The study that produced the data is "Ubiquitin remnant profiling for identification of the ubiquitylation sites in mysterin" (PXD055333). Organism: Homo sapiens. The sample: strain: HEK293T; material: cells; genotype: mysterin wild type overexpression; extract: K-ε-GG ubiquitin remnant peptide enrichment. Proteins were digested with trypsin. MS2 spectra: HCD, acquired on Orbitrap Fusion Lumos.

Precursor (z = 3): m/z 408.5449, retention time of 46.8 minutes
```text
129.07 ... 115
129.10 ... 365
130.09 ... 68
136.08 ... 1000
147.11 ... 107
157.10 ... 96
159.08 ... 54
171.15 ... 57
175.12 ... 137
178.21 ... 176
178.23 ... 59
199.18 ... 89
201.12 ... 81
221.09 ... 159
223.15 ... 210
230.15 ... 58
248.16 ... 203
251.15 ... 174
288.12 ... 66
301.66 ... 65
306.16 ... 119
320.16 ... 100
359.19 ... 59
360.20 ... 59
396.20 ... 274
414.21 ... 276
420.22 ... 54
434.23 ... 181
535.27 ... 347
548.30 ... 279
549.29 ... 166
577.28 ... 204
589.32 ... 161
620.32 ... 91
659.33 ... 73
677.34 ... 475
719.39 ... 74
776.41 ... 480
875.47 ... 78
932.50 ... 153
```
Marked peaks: {"129.07": "b2", "129.10": "internal GV-CO", "136.08": "imm(Y)", "157.10": "internal GV", "175.12": "y1", "221.09": "internal YG", "306.16": "y2", "320.16": "internal YGV", "548.30": "y3", "659.33": "y4-H2O", "677.34": "y4", "776.41": "y5", "875.47": "y6", "932.50": "y7"}
ID: GAYGVVEK[GG]MR, probability 99%
Modifications: a diglycine remnant of ubiquitin on K8
Precursor mass error: +0.0 ppm
Matched intensity: 52%
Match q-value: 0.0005
Protein: Dual specificity mitogen-activated protein kinase kinase 6 (MAP2K6, P52564)
Location: 62-71
Taxon: Homo sapiens